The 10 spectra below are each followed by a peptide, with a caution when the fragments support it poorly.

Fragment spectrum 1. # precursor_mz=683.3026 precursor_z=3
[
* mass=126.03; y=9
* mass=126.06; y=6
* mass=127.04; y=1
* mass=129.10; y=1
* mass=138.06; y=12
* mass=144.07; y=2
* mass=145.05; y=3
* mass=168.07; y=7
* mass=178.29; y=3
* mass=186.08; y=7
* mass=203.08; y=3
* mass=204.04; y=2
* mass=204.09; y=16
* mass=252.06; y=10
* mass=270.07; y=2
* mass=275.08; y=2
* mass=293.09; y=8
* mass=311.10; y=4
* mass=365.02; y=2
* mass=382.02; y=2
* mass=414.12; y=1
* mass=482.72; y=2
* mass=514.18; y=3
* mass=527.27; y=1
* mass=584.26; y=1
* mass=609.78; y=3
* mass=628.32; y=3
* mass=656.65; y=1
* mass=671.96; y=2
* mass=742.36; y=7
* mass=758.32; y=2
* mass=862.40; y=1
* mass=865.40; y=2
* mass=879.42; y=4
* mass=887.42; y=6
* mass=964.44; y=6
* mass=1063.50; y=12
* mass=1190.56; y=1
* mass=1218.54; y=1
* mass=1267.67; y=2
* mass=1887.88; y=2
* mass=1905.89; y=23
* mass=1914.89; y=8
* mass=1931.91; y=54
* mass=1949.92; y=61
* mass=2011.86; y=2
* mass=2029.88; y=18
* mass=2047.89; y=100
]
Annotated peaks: 527.27 = y5; 628.32 = y6; 742.36 = y7; 879.42 = y8; 1063.50 = y10; 758.32 = y14^2; 862.40 = y8-NH3; 887.42 = b9-H3PO4; 2047.89 = parent
Hits:
- SSTTRPSTS(+79.97)PSHNTASHGR (tentative, 55%)
- SSTTRPS(+79.97)TSPSHNTASHGR (doubtful, 20%)
- SSTTRPST(+79.97)SPSHNTASHGR (doubtful, 10%)

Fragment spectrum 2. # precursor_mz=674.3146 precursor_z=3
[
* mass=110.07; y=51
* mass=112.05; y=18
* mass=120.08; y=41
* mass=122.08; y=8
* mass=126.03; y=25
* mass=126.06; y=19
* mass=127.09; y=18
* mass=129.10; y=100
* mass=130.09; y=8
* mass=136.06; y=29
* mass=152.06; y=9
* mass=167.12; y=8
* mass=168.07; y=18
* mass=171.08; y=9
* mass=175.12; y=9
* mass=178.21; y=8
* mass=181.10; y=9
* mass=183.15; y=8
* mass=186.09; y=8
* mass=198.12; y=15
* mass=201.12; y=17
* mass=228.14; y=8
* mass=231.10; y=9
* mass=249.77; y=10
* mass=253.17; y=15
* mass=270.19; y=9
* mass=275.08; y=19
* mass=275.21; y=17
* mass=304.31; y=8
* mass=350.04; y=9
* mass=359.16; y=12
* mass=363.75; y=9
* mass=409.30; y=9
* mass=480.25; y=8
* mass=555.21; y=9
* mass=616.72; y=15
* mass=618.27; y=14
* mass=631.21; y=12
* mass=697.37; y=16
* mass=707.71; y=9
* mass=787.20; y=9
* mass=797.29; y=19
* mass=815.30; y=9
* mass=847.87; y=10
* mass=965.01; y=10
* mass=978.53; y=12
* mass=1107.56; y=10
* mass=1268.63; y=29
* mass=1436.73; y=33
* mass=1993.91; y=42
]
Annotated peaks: 275.21 = y2; 978.53 = y8; 1107.56 = y9; 815.30 = b7; 129.10 = y1-H2O; 130.09 = y1-NH3; 198.12 = b2-H3PO4; 797.29 = b7-H2O; 120.08 = immonium F
Hits:
- KS(+79.97)TMDATVEEGQEFIKK (leaning, 70%)
- KST(+79.97)MDATVEEGQEFIKK (doubtful, 15%)
Protein match: Uncharacterized protein (A0A913X9C8)
Organism: Exaiptasia diaphana

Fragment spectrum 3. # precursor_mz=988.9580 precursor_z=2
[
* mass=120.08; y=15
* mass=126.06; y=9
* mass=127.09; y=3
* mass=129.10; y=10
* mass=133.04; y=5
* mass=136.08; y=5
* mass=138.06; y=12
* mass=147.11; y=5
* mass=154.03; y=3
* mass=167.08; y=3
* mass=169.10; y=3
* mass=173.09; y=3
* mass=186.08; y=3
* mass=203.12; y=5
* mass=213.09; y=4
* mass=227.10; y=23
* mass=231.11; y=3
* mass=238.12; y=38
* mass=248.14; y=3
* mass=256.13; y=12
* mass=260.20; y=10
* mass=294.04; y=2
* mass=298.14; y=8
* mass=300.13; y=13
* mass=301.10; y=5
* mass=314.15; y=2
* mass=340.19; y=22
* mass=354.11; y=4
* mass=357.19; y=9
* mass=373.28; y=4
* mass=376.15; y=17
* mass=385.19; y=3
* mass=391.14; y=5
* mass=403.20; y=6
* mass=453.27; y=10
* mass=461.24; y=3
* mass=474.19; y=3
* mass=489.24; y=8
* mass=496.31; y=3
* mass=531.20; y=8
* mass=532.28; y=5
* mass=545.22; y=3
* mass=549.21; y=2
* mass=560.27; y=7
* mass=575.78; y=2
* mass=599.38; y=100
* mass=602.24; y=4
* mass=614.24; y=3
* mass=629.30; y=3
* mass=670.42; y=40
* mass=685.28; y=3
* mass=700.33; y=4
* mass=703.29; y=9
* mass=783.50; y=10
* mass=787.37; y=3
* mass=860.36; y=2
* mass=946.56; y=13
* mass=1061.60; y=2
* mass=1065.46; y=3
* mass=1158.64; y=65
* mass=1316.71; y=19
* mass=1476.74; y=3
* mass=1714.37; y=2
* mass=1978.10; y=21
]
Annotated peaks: 147.11 = y1; 260.20 = y2; 373.28 = y3; 599.38 = y5; 670.42 = y6; 783.50 = y7; 946.56 = y8; 1061.60 = y9; 1158.64 = y10; 1316.71 = y12; 1476.74 = y13; 173.09 = b2; 354.11 = b3; 129.10 = y1-H2O; 256.13 = b3-H3PO4; 403.20 = b4-H3PO4; 169.10 = internal AP; 213.09 = internal PD; 227.10 = internal PE; 298.14 = internal APE; 340.19 = internal PEI; 376.15 = internal PDY; 453.27 = internal PEIL; 489.24 = internal PDYI; 560.27 = internal PDYIA; 120.08 = immonium F; 133.04 = immonium C(cam); 136.08 = immonium Y
Hits:
- ATT(+79.97)FC(+57.02)GTPDYIAPEILK (fairly confident, 95%)
Mass error: +0.6 ppm

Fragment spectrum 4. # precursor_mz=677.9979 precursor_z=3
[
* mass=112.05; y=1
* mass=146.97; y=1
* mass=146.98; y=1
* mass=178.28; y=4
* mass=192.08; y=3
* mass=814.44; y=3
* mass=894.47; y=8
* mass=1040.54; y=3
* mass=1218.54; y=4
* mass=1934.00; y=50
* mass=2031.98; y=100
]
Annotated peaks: 814.44 = y7; 1040.54 = y9; 1218.54 = b10; 894.47 = b8-H3PO4; 2031.98 = parent
Hits:
- GRQPMRVS(+79.97)PEPESKPTR (tentative, 60%)

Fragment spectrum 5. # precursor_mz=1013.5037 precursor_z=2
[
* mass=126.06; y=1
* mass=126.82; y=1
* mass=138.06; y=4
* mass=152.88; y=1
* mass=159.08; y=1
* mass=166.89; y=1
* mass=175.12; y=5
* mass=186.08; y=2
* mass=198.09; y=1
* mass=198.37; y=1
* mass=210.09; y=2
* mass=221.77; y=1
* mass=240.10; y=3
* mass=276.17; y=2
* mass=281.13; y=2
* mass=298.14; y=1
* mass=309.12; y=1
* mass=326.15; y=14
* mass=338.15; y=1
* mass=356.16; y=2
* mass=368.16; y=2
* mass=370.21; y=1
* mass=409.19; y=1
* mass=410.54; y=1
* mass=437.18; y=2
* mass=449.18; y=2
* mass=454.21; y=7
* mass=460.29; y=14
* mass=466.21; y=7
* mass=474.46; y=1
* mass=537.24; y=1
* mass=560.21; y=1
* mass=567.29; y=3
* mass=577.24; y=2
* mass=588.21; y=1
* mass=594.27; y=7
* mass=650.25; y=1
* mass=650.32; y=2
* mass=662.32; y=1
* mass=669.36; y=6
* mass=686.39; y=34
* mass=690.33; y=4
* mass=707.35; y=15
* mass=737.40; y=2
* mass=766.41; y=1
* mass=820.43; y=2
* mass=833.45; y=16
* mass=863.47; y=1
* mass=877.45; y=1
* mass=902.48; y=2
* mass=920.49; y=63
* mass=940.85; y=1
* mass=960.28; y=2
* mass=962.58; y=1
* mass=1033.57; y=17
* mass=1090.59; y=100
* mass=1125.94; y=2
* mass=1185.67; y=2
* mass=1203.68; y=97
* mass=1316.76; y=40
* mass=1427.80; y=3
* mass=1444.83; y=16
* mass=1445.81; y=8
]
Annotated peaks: 175.12 = y1; 276.17 = y2; 460.29 = y4; 686.39 = y6; 833.45 = y7; 920.49 = y8; 1033.57 = y9; 1090.59 = y10; 1203.68 = y11; 1316.76 = y12; 1444.83 = y13; 159.08 = b2; 669.36 = y6-NH3; 902.48 = y8-H2O; 1185.67 = y11-H2O; 1427.80 = y13-NH3; 356.16 = b4-H3PO4; 298.14 = internal PEA; 370.21 = internal QQI
Hits:
- GTS(+79.97)QQQILGISFPEALTR (fairly confident, 95%)
Mass error: -0.2 ppm
Protein match: Adenylate cyclase type 9 (A0A913XX45)
Organism: Exaiptasia diaphana

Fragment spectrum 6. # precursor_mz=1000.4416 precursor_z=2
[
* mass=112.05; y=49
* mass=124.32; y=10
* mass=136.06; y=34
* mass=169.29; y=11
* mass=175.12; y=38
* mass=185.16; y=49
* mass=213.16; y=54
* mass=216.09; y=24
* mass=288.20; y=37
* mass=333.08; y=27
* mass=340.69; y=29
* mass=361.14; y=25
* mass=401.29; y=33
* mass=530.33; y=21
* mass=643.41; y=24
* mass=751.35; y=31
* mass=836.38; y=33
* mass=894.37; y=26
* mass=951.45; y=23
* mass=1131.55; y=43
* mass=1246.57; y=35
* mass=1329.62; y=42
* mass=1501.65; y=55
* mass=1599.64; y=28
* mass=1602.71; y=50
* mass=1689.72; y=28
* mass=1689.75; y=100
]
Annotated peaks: 175.12 = y1; 288.20 = y2; 401.29 = y3; 530.33 = y4; 643.41 = y5; 1131.55 = y9; 1246.57 = y10; 1599.64 = y13; 894.37 = y15^2; 213.16 = b2; 1329.62 = y11-H3PO4; 1501.65 = y13-H3PO4; 1602.71 = y14-H3PO4; 1689.75 = y15-H3PO4; 185.16 = a2; 951.45 = parent-H3PO4^2; 361.14 = internal STGD
Hits:
- IVSTGDT(+79.97)DDEDELELLR (confident, 99%)
Mass error: +0.8 ppm
Protein match: Uncharacterized protein (A0A913WST1)
Organism: Exaiptasia diaphana

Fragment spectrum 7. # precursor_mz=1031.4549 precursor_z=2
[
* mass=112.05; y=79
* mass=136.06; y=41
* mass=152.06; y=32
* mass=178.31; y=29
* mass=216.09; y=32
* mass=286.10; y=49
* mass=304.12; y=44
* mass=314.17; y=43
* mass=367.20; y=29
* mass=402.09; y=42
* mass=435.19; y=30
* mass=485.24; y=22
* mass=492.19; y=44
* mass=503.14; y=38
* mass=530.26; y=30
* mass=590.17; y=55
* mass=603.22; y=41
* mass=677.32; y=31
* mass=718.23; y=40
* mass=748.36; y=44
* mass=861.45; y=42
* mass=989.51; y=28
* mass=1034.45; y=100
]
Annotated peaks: 402.09 = y3; 503.14 = y4; 590.17 = y5; 718.23 = y6; 314.17 = b3; 677.32 = b6; 748.36 = b7; 861.45 = b8; 989.51 = b9; 304.12 = y3-H3PO4; 492.19 = y5-H3PO4; 367.20 = b4-H2O; 530.26 = b5-H2O; 435.19 = internal AAYE
Hits:
- ELAAYEALQNQIQSTES(+79.97)S (tentative, 60%)
- ELAAYEALQNQIQST(+79.97)ESS (doubtful, 25%)
- ELAAYEALQNQIQSTESS(+79.97) (doubtful, 10%)
- ELAAYEALQNQIQS(+79.97)TESS (doubtful, 5%)
Protein match: ethanolamine-phosphate cytidylyltransferase (A0A913XTR2)
Organism: Exaiptasia diaphana

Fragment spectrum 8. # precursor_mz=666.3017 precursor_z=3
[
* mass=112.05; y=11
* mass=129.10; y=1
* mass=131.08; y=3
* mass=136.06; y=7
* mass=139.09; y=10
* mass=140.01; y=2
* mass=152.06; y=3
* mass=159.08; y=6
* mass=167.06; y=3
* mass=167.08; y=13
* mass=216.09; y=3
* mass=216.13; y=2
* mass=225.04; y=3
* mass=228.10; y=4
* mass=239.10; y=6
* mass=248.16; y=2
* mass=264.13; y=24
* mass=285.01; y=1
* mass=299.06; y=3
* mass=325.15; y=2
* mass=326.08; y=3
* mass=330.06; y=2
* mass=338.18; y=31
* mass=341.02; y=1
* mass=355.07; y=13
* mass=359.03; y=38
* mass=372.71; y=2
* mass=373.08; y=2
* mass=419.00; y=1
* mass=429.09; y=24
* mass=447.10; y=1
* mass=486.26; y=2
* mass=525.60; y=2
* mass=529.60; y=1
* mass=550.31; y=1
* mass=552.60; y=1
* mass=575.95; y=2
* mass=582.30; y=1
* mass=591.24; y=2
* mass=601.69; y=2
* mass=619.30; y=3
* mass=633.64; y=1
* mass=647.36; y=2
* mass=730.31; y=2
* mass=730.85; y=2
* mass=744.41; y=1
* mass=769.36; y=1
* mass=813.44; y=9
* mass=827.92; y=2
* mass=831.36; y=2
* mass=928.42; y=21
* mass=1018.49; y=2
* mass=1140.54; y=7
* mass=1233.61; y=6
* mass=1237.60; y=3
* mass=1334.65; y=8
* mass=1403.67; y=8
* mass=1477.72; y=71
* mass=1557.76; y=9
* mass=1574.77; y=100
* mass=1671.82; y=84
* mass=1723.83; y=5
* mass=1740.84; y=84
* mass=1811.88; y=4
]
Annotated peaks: 338.18 = y2; 730.31 = y5; 831.36 = y6; 928.42 = y7; 1477.72 = y12; 1574.77 = y13; 1671.82 = y14; 159.08 = b2; 326.08 = b3; 730.85 = y12-NH3^2; 1557.76 = y13-NH3; 1740.84 = y15-H3PO4; 1811.88 = y16-H3PO4; 228.10 = b3-H3PO4; 325.15 = b4-H3PO4; 486.26 = b10-H3PO4^2; 131.08 = a2; 633.64 = parent-H3PO4^3; 550.31 = internal PRPAQ; 591.24 = internal PTNYD; 647.36 = internal PPRPAQ
Hits:
- SAS(+79.97)PPPRPAQPTNYDYR (fairly confident, 95%)
Mass error: -0.4 ppm
Protein match: Tight junction protein ZO-1-like (A0A913X555)
Organism: Exaiptasia diaphana

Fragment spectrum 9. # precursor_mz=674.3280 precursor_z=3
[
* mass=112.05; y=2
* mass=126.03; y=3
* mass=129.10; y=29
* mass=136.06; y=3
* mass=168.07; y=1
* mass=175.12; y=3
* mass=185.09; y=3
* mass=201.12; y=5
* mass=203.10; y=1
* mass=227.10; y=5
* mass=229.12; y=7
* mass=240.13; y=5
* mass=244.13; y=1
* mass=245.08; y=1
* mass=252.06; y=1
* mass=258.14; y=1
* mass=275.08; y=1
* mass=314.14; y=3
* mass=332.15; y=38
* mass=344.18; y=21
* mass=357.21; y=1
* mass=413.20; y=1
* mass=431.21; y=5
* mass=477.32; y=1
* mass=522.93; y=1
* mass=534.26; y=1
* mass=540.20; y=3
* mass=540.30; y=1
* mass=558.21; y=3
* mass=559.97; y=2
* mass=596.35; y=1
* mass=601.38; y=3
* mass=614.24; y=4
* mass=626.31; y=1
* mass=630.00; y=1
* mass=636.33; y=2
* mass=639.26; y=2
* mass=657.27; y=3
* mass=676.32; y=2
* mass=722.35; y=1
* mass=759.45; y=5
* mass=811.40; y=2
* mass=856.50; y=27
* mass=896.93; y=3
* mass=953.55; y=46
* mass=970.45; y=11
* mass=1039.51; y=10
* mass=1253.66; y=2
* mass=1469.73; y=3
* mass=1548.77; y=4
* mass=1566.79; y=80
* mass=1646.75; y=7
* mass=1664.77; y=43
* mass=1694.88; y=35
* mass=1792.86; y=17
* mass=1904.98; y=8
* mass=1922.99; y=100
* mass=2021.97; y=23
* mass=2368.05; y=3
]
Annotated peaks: 175.12 = y1; 601.38 = y5; 759.45 = y7; 856.50 = y8; 953.55 = y9; 676.32 = y13^2; 1664.77 = y16; 1792.86 = y17; 896.93 = y17^2; 229.12 = b2; 357.21 = b3; 540.30 = y11-H3PO4^2; 1253.66 = y13-H3PO4; 1469.73 = y15-H3PO4; 1566.79 = y16-H3PO4; 1646.75 = y16-H2O; 1694.88 = y17-H3PO4; 970.45 = b10-H3PO4; 534.26 = b11-H3PO4^2; 201.12 = a2; 185.09 = internal PS; 240.13 = internal EK-H2O; 258.14 = internal EK; 314.14 = internal PSE
Hits:
- VEKPSESSGS(+79.97)PPGTGLQKR (fairly confident, 95%)
Mass error: -0.2 ppm

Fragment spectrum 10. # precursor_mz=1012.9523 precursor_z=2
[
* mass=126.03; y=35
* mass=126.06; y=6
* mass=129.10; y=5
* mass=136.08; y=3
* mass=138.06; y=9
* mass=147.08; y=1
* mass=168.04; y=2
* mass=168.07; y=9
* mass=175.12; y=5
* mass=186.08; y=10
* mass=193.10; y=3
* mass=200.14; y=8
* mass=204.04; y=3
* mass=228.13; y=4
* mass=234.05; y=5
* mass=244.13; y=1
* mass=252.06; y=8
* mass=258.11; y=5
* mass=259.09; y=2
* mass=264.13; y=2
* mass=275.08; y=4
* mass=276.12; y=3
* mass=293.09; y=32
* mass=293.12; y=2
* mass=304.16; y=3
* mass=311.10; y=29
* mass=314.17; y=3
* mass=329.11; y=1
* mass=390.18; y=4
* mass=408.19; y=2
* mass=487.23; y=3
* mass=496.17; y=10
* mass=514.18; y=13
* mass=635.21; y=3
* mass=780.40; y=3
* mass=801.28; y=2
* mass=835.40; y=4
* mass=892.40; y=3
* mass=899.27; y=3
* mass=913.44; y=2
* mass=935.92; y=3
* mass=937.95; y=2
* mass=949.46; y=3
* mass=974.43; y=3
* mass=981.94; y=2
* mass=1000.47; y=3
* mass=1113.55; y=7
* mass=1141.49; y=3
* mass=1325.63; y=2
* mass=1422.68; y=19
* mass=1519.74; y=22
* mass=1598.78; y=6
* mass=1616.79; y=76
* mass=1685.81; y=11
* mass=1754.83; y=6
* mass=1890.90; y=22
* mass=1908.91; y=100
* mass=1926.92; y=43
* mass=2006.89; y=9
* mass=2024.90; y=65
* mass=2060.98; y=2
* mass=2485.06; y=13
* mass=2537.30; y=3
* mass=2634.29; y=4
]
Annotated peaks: 175.12 = y1; 304.16 = y2; 913.44 = y7; 1000.47 = y8; 1113.55 = y9; 1325.63 = y11; 1422.68 = y12; 1519.74 = y13; 1616.79 = y14; 892.40 = y15^2; 935.92 = y16^2; 1598.78 = y14-H2O; 1685.81 = y15-H3PO4; 408.19 = b5-H3PO4; 2024.90 = parent
Hits:
- GPSS(+79.97)PPPPDLSHLTEEER (confident, 98%)
Mass error: +0.6 ppm

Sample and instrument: Species of origin: Exaiptasia diaphana. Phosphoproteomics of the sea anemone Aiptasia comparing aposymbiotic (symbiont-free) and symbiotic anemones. The digesting enzyme was trypsin. Peaks come from MaxQuant's processed lists, in which most multiply charged fragments are given as 1+.